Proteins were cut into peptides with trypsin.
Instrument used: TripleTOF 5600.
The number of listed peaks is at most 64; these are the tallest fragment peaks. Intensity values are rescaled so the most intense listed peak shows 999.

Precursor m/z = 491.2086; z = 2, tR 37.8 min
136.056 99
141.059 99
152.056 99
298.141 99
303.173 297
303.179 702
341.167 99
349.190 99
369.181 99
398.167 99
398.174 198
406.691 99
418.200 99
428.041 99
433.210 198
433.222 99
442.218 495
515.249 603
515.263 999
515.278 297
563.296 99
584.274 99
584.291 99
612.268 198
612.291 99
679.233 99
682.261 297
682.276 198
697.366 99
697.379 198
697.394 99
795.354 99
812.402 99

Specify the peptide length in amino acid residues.
9 amino acid residues.

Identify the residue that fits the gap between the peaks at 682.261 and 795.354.
The observed gap, 113.093, agrees with the residue mass of leucine or isoleucine (L/I), 113.084.

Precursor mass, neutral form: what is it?
By the relation M = (m/z − 1.00728) × 2, M is 980.403 Da.

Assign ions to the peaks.
y3 +AGR = 303.179, y4 +D = 418.200, y5 +P = 515.263, y6 +S[Phospho] = 682.261, y7 +L = 795.354, y7++ = 398.174, b6 = 679.233, y6-H3PO4 = 584.274, y7-H3PO4 = 697.366, y7-H3PO4++ = 349.190, y8-H3PO4 = 812.402, y8-H3PO4++ = 406.691, b4-H3PO4 = 369.181, prec-H3PO4++ = 442.218

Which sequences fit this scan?
ADLS[Phospho]PDAGR (confident, 99%)

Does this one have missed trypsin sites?
No missed cleavages.

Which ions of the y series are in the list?
y3, y4, y5, y6 and y7.

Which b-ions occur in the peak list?
b6.

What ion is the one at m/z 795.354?
mz=795.354; ion=y7; description=the last 7 residues (LSPDAGR), charge 1+